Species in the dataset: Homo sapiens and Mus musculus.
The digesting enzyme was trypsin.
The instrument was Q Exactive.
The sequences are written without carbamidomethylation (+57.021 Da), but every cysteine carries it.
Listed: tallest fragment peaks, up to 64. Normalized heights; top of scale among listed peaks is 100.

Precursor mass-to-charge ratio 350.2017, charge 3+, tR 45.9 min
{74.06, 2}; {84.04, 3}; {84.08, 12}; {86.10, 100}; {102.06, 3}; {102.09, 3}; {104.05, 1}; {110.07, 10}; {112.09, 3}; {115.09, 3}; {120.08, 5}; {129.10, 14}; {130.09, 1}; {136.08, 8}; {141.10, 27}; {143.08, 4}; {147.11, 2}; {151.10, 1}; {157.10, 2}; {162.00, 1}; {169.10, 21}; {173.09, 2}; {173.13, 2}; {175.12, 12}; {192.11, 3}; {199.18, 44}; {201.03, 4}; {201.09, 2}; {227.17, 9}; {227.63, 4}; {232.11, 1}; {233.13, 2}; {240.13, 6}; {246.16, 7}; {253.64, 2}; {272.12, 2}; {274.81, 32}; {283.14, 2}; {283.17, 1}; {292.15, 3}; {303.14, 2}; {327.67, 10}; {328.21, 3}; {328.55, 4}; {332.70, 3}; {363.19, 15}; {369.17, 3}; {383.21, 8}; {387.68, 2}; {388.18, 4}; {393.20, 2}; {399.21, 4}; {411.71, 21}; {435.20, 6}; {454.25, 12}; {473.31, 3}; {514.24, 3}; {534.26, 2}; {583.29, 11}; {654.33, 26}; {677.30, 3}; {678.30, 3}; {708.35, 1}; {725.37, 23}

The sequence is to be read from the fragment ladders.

Precursor (3+) at m/z 350.2017: neutral mass 1047.583 Da.

y ions, from the C-terminus, starting at water plus a proton (19.018):
y1 175.12: +156.10 = R
y2 246.16: +71.04 = A
y3 383.21: +137.05 = H
y4 454.25: +71.04 = A
y5 583.29: +129.04 = E
y6 654.33: +71.04 = A
y7 725.37: +71.04 = A
Subtracting the last y ion from MH+: 323.22 = a gap that this step does not resolve

These steps get as far as [323.22 Da]AAEAHAR, leaving the gaps open.

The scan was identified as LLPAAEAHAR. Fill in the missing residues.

LLP accounts for the 323.22 gap (calc. 323.221).
Peptide mass: 1047.583 Da (calculated).

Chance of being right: 0.99
Peak assignments: 84.04 immonium E-18, 86.10 immonium L/I, 102.06 immonium E, 110.07 immonium H, 112.09 immonium R-17, 115.09 internal AA-28, 141.10 internal PA-28, 143.08 internal AA, 169.10 internal PA, 173.09 internal AE-28, 175.12 y1, 192.11 y3(2+), 199.18 a2, 201.09 internal AE, 227.17 b2, 227.63 y4(2+), 240.13 internal PAA, 246.16 y2, 272.12 internal AAE, 274.81 y8(3+), 283.14 y5-18(2+), 292.15 y5(2+), 327.67 y6(2+), 363.19 y7(2+), 369.17 internal PAAE, 383.21 y3, 411.71 y8(2+), 454.25 y4, 583.29 y5, 654.33 y6, 708.35 y7-17, 725.37 y7